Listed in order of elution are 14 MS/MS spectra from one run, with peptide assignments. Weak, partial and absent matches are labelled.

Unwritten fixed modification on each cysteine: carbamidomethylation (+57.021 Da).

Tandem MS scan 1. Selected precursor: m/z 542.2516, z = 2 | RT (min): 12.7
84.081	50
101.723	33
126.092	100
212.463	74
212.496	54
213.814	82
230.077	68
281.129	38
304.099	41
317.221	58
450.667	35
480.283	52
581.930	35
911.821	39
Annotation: 317.221 [y2] | 480.283 [y3] | 230.077 [b2] | 84.081 [immonium K-NH3] | 126.092 [immonium K(ac)-NH3]
Best candidate: NDTSGEYK[Acetyl]K
Confidence: favoured, 80%
Not ruled out: NDTSGEYKK[Acetyl] [outside chance, 10%]
Same sequence; the site is what is uncertain.
Protein: Annexin A6 (ANXA6, P08133)
Taxon: Homo sapiens

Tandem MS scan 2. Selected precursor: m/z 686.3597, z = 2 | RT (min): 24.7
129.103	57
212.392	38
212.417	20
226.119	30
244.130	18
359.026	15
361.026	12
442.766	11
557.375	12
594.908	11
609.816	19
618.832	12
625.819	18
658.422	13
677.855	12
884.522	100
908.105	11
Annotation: 557.375 [y4] | 658.422 [y5] | 884.522 [y7] | 442.766 [y7++] | 677.855 [precursor-NH3++]
Best candidate: EDDKPETVIK[Acetyl]R
Confidence: probable, 90%
Calculated monoisotopic mass: 1370.7042 Da
Share of listed intensity explained: 36%
Protein: GTP:AMP phosphotransferase AK3, mitochondrial (AK3, Q9UIJ7)
Taxon: Homo sapiens
Order not fixed by the main ion series: E1-K4, P5-E6, V8-R11

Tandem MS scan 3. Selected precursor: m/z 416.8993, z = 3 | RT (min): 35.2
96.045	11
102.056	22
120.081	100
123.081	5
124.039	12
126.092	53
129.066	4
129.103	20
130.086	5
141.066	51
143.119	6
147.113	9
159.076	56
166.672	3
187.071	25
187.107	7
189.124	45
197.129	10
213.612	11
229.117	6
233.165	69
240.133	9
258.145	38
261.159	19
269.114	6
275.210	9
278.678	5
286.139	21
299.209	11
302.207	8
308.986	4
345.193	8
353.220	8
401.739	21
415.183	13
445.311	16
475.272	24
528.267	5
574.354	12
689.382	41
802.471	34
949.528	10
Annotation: 147.113 [y1] | 275.210 [y2] | 445.311 [y3] | 574.354 [y4] | 689.382 [y5] | 345.193 [y5++] | 802.471 [y6] | 401.739 [y6++] | 949.528 [y7] | 475.272 [y7++] | 187.071 [b2] | 129.103 [y1-H2O] | 130.086 [y1-NH3] | 278.678 [y4-H2O++] | 159.076 [a2] | 229.117 [internal LD] | 233.165 [internal IF-CO] | 261.159 [internal IF] | 299.209 [internal K[Acetyl]K] | 415.183 [internal DEK[Acetyl]] | 528.267 [internal LDEK[Acetyl]] | 102.056 [immonium E] | 120.081 [immonium F] | 126.092 [immonium K(ac)-NH3] | 143.119 [immonium K(ac)]
Best candidate: GEIFLDEK[Acetyl]KK
Confidence: favoured, 65%
Not ruled out: GEIFLDEKK[Acetyl]K [outside chance, 30%]
Same sequence; the site is what is uncertain.
Protein: Peroxiredoxin-like 2A (PRXL2A, Q9BRX8)
Taxon: Homo sapiens

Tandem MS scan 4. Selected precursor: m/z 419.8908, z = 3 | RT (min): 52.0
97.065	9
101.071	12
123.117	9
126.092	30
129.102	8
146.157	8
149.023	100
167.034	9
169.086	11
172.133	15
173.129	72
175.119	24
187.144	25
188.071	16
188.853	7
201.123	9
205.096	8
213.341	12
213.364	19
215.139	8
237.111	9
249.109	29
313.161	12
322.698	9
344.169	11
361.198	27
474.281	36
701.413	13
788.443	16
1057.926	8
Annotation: 175.119 [y1] | 361.198 [y2] | 474.281 [y3] | 322.698 [y4++] | 701.413 [y5] | 788.443 [y6] | 201.123 [b2] | 344.169 [y2-NH3] | 173.129 [a2] | 126.092 [immonium K(ac)-NH3]
Best candidate: TVDGPSGK[Acetyl]LWR
Confidence: secure, 99%
Calculated monoisotopic mass: 1256.6513 Da
Share of listed intensity explained: 42%
Protein: Glyceraldehyde-3-phosphate dehydrogenase (GAPDH, P04406)
Taxon: Homo sapiens
Order not fixed by the main ion series: T1-V2, D3-P5

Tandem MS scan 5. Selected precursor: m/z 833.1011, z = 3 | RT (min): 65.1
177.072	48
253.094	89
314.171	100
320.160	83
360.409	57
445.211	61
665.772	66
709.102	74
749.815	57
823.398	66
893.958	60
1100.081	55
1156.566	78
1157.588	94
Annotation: 823.398 [y7] | 1156.566 [y10] | 314.171 [b3] | 445.211 [b4]
Best candidate: AIEMLGGELGSK[Acetyl]IPVHPNDHVNK
Confidence: uncertain, 60%
Not ruled out: something unlisted [uncertain, 40%]

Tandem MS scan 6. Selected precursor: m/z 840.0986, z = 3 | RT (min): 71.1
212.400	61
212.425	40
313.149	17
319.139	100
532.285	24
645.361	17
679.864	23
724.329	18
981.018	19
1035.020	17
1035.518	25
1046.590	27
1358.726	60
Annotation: 1046.590 [y10] | 1358.726 [y13] | 679.864 [y13++] | 319.139 [b3] | 1035.020 [y19-H2O++] | 1035.518 [y19-NH3++] | 313.149 [internal PSQ]
Best candidate: NGFIQSLK[Acetyl]DDPSQSTNVLGEAKK
Confidence: uncertain, 60%
Not ruled out: something unlisted [uncertain, 40%]

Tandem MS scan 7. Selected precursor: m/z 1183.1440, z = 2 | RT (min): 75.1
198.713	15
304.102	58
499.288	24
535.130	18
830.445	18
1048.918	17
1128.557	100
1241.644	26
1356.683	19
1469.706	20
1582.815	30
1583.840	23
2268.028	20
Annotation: 830.445 [y8] | 1128.557 [y11] | 1241.644 [y12] | 1356.683 [y13] | 1582.815 [y15] | 499.288 [y4-NH3]
Best candidate: LVGQGASAVLLDLPNSGGEAQAK[Acetyl]K
Confidence: uncertain, 55%
Not ruled out: something unlisted [uncertain, 45%]

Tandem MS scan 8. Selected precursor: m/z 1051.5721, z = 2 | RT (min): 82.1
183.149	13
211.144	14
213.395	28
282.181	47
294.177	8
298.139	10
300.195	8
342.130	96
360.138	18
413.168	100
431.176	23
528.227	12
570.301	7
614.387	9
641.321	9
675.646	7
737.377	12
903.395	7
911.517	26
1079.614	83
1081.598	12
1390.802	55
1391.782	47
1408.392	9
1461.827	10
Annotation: 614.387 [y5] | 911.517 [y8] | 1079.614 [y10] | 1390.802 [y13] | 1461.827 [y14] | 360.138 [b3] | 431.176 [b4] | 528.227 [b5] | 641.321 [b6] | 342.130 [b3-H2O] | 413.168 [b4-H2O] | 183.149 [internal PL-CO] | 211.144 [internal PL] | 282.181 [internal APL] | 298.139 [internal PAE]
Best candidate: [Acetyl]-SETAPLAPTIPAPAEK[Acetyl]TPVK
Confidence: uncertain, 55%
Not ruled out: [Acetyl]-SETAPLAPTIPAPAEKTPVK[Acetyl] [outside chance, 30%]
Same sequence; the site is what is uncertain.
Protein: Histone H1.3 (H1-3, P16402)
Taxon: Homo sapiens

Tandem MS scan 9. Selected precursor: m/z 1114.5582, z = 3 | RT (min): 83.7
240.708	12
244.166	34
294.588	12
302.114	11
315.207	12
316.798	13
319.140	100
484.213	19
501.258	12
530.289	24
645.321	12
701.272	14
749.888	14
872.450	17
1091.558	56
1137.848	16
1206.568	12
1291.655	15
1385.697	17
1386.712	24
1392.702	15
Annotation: 244.166 [y2] | 315.207 [y3] | 530.289 [y5] | 645.321 [y6] | 872.450 [y8] | 1385.697 [y13] | 749.888 [y14++] | 1091.558 [y21++] | 1206.568 [y23++] | 1291.655 [y24++] | 319.140 [b3] | 302.114 [b3-NH3]
Best candidate: NGFIQSLK[Acetyl]DDPSQSANVLGEAQKLNDSQAPK
Confidence: probable, 90%
Calculated monoisotopic mass: 3340.6535 Da
Share of listed intensity explained: 71%
Protein: Immunoglobulin G-binding protein A (spa, P38507)
Taxon: Staphylococcus aureus
Order not fixed by the main ion series: N1-F3, I4-L7, P11-V17, G19-K23, L24-N25, S27-Q28, P30-K31

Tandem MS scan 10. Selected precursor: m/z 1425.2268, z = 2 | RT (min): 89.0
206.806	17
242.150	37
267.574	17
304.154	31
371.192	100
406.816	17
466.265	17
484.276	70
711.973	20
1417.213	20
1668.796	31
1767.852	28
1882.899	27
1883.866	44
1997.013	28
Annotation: 1668.796 [y13] | 1767.852 [y14] | 1882.899 [y15] | 242.150 [b2] | 371.192 [b3] | 484.276 [b4] | 466.265 [b4-H2O]
Best candidate: IQEIIEQLDVTTSEYEKEK[Acetyl]LNER
Confidence: uncertain, 45%
Not ruled out: IQEIIEQLDVTTSEYEK[Acetyl]EKLNER [uncertain, 45%]
Same sequence; the site is what is uncertain.
Protein: 60 kDa heat shock protein, mitochondrial (HSPD1, P10809)
Taxon: Homo sapiens

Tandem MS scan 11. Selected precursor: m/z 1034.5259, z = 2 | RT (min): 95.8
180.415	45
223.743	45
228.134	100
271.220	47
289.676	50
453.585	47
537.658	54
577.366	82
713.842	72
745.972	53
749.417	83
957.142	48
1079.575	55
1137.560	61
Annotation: 577.366 [y4] | 749.417 [y6] | 1137.560 [y10] | 228.134 [b2]
Best candidate: LNLEAINYMAADGDFK[Acetyl]IK
Confidence: uncertain, 45%
Not ruled out: LNLEAINYMAADGDFKIK[Acetyl] [outside chance, 15%]; something unlisted [uncertain, 40%]
Same sequence; the site is what is uncertain.

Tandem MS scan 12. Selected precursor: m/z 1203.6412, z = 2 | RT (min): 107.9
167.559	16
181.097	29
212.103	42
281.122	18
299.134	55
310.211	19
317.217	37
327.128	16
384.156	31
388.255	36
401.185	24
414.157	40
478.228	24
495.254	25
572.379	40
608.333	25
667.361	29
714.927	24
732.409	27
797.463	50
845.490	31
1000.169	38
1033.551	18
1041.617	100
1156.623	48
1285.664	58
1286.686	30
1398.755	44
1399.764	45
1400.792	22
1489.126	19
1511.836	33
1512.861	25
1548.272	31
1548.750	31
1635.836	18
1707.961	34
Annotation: 317.217 [y2] | 388.255 [y3] | 572.379 [y5] | 732.409 [y6] | 845.490 [y7] | 1041.617 [y9] | 1156.623 [y10] | 1285.664 [y11] | 1398.755 [y12] | 1511.836 [y13] | 1707.961 [y15] | 401.185 [b3] | 797.463 [y14-NH3++] | 212.103 [internal PN] | 281.122 [internal PNS-H2O] | 299.134 [internal PNS] | 310.211 [internal PVL] | 327.128 [internal DPN] | 414.157 [internal DPNS] | 495.254 [internal PNSPV] | 667.361 [internal PVLLED] | 1399.764 [y12 iso1]
Best candidate: WVDPNSPVLLEDPVLCALAK[Acetyl]K
Confidence: probable, 90%
Not ruled out: WVDPNSPVLLEDPVLCALAKK[Acetyl] [outside chance, 5%]
Same sequence; the site is what is uncertain.
Calculated monoisotopic mass: 2405.2665 Da
Share of listed intensity explained: 69%
Order not fixed by the main ion series: W1-D3, P4-S6, P7-V8, P13-V14, A17-L18, K20-K21

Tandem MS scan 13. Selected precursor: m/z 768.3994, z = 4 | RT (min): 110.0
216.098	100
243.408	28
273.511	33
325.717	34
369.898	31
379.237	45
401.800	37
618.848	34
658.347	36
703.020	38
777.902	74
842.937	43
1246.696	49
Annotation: 658.347 [y11++] | 842.937 [y14++] | 216.098 [b2] | 777.902 [y13-NH3++]
Best candidate: SQIVMLEASAENILQQDFCHAIKVGVK[Acetyl]
Confidence: outside chance, 35%
Not ruled out: SQIVMLEASAENILQQDFCHAIK[Acetyl]VGVK [outside chance, 25%]; something unlisted [uncertain, 40%]
Same sequence; the site is what is uncertain.

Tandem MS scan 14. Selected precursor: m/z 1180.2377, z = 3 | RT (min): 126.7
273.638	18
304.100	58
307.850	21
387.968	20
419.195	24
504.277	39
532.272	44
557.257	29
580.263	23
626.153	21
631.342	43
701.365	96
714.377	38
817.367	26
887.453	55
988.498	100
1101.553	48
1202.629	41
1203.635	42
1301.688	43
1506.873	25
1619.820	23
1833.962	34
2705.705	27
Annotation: 701.365 [y7] | 887.453 [y8] | 988.498 [y9] | 1202.629 [y11] | 1301.688 [y12] | 557.257 [b6] | 419.195 [internal PGTY] | 631.342 [internal PGTYIV] | 1203.635 [y11 iso1]
Best candidate: DLGDGVYGFEYYPMVPGTYIVTITWGGQNIGR
Confidence: uncertain, 60%
Not ruled out: something unlisted [uncertain, 40%]

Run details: Sample origin: Homo sapiens. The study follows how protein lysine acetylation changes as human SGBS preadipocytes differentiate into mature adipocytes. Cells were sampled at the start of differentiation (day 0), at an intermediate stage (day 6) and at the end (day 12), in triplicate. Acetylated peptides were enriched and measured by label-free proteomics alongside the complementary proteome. Conditions of this sample: strain: SGBS; material: differentiating adipocytes (cells); treatment: adipogenic differentiation; extract: acetyl-lysine immunoaffinity enriched peptides. The protease used was trypsin. Acquisition instrument: Q Exactive HF.